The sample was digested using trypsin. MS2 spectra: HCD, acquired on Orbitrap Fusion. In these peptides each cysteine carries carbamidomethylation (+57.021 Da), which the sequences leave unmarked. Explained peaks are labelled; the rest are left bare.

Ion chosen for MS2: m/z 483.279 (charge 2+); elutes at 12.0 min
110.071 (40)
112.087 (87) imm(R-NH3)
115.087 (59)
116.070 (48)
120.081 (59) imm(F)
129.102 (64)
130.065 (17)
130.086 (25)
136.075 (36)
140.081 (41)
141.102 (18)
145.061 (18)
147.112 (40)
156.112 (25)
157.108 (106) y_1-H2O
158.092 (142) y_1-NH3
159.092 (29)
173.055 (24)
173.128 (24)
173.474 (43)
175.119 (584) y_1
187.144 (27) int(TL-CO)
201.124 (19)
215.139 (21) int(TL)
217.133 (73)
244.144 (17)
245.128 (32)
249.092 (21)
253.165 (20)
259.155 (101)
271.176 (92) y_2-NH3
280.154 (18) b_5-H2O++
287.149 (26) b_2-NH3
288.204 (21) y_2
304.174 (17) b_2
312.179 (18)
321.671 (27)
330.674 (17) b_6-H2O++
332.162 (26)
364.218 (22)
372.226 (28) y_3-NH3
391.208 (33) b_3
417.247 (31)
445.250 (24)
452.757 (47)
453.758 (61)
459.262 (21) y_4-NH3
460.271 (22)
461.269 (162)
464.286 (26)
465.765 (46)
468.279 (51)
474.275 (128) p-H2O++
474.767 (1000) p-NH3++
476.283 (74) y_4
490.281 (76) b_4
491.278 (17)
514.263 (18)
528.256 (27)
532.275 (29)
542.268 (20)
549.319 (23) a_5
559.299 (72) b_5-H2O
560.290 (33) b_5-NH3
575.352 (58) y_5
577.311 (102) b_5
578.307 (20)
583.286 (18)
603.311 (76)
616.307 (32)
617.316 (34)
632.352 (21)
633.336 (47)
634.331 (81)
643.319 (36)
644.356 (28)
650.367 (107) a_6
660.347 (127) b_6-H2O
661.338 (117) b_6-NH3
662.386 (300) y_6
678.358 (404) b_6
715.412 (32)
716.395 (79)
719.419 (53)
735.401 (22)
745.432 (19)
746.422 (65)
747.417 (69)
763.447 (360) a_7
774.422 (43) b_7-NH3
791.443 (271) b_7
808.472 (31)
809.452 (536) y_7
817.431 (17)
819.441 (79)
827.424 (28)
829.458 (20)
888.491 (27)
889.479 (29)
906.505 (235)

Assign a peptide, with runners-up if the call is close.
RFSVSTLR [firm]

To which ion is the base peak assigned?
The identity of the m/z 474.767 peak is p-NH3++: the whole peptide after loss of ammonia.